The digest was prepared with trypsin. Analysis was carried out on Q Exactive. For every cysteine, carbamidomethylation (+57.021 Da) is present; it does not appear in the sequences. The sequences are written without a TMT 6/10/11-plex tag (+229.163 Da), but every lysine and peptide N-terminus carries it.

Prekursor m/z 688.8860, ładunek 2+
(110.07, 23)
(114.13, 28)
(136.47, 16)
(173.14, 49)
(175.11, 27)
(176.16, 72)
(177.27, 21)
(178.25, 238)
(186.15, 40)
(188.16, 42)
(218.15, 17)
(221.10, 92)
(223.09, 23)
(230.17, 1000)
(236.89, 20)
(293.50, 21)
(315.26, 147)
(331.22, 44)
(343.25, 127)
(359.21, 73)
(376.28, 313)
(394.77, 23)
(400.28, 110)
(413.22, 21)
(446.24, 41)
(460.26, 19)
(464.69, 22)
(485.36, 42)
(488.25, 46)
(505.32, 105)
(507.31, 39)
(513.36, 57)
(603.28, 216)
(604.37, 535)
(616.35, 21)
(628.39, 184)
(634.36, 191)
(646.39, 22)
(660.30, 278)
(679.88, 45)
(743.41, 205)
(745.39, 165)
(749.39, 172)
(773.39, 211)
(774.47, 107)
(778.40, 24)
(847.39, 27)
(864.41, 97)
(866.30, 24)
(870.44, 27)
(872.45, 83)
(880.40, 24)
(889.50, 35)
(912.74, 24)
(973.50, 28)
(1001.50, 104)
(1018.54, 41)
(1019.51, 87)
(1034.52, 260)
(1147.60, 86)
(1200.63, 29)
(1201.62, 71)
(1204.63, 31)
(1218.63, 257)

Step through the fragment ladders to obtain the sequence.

The precursor at m/z 688.8860 with charge 2+ has a neutral mass of 1375.757 Da.

y ladder from the C-terminus, baseline water + proton = 19.018:
y1 376.28: +357.26 = K(+229.16)
y2 505.32: +129.04 = E
y3 634.36: +129.04 = E
y4 749.39: +115.03 = D
y5 864.41: +115.02 = D
y7 1034.52: +170.11 = a gap that fits A + V, or G + L/I (order open)
From: last y ion; to: whole peptide (MH+); difference: 342.24 = L/I with the terminal +229.16

The b series is read from the N-terminus and starts from a proton (1.007):
b1 343.25: +342.24 = L/I with the terminal +229.16
b2 400.28: +57.03 = G
b3 513.36: +113.08 = L/I
b4 628.39: +115.03 = D
b5 743.41: +115.02 = D
b6 872.45: +129.04 = E
b7 1001.50: +129.05 = E
Step from the final b ion to the whole peptide (MH+ - H2O): 357.25 = K(+229.16)

IGLDDEEK matches; calculated mass 1375.760 Da. Note that the steps do not separate L from I.

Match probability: 0.99
Peak labels:
230.17 cleaved tag
315.26 a1
343.25 b1
376.28 y1
400.28 b2
485.36 a3
505.32 y2
513.36 b3
616.35 y3-18
628.39 b4
634.36 y3
679.88 precursor-18^2
743.41 b5
749.39 y4
847.39 y5-17
864.41 y5
872.45 b6
973.50 a7
1001.50 b7
1034.52 y7